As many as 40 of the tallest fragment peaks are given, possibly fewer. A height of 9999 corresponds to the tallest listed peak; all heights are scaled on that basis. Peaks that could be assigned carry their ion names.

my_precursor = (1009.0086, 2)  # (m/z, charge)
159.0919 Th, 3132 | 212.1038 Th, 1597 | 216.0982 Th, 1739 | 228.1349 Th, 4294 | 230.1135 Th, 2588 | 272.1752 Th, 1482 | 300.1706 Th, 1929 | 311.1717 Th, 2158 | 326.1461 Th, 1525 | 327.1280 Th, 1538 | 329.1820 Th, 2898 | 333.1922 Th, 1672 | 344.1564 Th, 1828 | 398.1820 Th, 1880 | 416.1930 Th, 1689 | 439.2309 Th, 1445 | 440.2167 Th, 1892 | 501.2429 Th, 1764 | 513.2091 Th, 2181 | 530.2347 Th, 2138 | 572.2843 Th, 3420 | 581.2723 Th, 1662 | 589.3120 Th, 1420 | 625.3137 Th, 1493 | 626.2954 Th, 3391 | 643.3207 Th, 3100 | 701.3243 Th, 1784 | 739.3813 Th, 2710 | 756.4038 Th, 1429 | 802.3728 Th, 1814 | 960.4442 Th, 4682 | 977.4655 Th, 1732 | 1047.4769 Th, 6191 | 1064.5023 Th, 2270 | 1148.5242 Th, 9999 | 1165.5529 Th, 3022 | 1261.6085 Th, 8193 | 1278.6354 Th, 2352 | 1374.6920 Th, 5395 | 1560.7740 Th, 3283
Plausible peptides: unassigned

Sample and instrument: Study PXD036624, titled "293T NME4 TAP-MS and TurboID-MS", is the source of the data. The origin of the sample is Homo sapiens. Conditions of this sample: strain: HEK293T; material: cells; treatment: bait: NME4. Proteolytic enzyme: trypsin. Acquired on Q Exactive HF with HCD.